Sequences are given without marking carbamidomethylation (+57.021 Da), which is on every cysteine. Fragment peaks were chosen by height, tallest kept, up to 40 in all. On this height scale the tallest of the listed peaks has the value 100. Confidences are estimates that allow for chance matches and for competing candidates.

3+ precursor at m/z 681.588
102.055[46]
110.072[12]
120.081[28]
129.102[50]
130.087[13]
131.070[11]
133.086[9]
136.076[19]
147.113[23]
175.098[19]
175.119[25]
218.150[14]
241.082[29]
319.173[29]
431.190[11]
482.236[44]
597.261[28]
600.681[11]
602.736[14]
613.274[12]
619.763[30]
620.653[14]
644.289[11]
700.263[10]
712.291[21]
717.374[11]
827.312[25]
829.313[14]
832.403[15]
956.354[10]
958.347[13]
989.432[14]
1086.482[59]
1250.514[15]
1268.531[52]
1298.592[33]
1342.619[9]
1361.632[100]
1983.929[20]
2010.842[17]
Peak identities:
175.119  y1
319.173  y3
482.236  y4
597.261  y5
712.291  y6
827.312  y7
956.354  y8
700.263  b6
829.313  b7
958.347  b8
102.055  immonium E
110.072  immonium H
120.081  immonium F
136.076  immonium Y
Suggested sequence: FNHDGEEEEEDDDYGSR, 99%
Mods: none
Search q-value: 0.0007

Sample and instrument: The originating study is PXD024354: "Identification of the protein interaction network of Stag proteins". Source organism: Homo sapiens. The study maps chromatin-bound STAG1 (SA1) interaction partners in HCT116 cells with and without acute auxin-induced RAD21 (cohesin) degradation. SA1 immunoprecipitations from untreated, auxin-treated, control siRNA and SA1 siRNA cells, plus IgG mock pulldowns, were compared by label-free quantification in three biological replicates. Sample conditions: strain: HCT116 RAD21-mAID-mClover OsTIR1; material: chromatin-bound protein immunoprecipitate. The protease here was trypsin. The mass spectrometer used for acquisition was Q Exactive. The peak lists were processed by MaxQuant, which moves fragments of known charge to their 1+ m/z.